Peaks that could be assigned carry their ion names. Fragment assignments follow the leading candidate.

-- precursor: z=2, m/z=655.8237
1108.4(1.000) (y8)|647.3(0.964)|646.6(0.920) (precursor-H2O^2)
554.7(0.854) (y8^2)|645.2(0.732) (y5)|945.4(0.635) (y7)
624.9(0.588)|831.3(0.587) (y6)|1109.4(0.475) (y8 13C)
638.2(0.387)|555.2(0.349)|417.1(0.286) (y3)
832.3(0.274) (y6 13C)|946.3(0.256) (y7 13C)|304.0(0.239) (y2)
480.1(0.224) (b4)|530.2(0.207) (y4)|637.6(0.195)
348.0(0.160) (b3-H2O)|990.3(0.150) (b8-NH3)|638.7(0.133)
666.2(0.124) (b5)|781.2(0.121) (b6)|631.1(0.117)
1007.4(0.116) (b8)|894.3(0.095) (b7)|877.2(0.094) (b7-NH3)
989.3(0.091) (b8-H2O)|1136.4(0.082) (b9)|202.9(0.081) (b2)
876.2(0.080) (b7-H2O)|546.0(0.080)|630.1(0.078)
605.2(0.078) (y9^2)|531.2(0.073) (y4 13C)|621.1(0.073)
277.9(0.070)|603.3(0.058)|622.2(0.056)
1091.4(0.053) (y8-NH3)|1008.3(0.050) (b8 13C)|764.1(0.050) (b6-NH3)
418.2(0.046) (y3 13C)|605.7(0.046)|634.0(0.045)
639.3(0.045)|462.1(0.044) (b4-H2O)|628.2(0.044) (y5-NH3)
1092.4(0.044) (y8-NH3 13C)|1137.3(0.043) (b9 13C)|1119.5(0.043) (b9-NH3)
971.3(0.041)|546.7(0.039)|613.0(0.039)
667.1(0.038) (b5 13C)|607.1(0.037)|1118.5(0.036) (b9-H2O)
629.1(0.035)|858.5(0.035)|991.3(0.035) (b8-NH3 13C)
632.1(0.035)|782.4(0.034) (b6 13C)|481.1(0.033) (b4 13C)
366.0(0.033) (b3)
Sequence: TTYNWDLIER 99%
Molecular formula: C59H87N15O19
Calculated mass: 1309.6303 Da
Error: +2.0 ppm
Intensity explained: 71%
Bond coverage: 9 of 9
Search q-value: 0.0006
Precursor neutral mass: 1309.633 Da

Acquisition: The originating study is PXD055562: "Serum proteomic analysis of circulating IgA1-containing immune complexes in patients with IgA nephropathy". Sample conditions: organism: Homo sapiens; material: blood serum; extract: polymeric IgA1 fraction. The peptides result from digestion with trypsin. Measurements were performed with LTQ Orbitrap Velos as the instrument. Fragment tolerance: 0.5 m/z.